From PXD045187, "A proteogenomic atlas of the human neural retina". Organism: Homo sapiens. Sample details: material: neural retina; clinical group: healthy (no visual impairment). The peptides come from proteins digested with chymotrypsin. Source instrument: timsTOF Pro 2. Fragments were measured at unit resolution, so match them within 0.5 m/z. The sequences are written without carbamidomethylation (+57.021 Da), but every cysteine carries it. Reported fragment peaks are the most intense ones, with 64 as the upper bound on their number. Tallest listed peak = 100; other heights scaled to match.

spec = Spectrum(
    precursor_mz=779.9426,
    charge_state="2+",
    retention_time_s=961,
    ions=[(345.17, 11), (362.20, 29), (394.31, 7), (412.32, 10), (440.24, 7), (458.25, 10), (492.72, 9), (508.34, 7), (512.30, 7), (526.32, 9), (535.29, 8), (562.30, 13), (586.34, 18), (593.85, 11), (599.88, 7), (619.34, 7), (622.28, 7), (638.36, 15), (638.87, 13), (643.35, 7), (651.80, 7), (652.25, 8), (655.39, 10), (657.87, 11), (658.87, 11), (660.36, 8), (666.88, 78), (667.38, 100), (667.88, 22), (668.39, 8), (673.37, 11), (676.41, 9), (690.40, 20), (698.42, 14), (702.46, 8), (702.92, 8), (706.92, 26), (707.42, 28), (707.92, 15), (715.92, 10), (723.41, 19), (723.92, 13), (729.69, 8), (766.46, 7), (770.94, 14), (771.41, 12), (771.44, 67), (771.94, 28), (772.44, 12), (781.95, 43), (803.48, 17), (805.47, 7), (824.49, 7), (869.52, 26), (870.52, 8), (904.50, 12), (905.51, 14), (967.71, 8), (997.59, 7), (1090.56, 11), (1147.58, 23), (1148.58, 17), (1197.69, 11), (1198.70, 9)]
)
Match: IIGKGGETIKSISQQ
Confidence: confident
Formula: C67H119N19O23; Monoisotopic mass: 1557.8726 Da; Precursor error: -1.3 ppm; Intensity explained: 39%; Backbone bonds with an ion: 10 of 14; Protein match: Far upstream element-binding protein 1 (FUBP1, Q96AE4); Position in protein: 391-405; Termini: one end was not made by the enzyme
Peak assignments: 362.20 is y3+, 562.30 is y5+, 690.40 is y6+, 803.48 is y7+, 904.50 is y8+, 1090.56 is y10+, 1147.58 is y11+, 666.88 is y13++, 723.41 is y14++, 412.32 is b4+, 526.32 is b6+, 655.39 is b7+, 869.52 is b9+, 997.59 is b10+, 1197.69 is b12+, 345.17 is y3-NH3+, 458.25 is y4-NH3+, 673.37 is y6-NH3+, 394.31 is b4-H2O+, 508.34 is b6-H2O+, 638.36 is b7-NH3+ or y12++, 770.94 is precursor-H2O++, 870.52 is b9+ 13C, 1148.58 is y11+ 13C, 1198.70 is b12+ 13C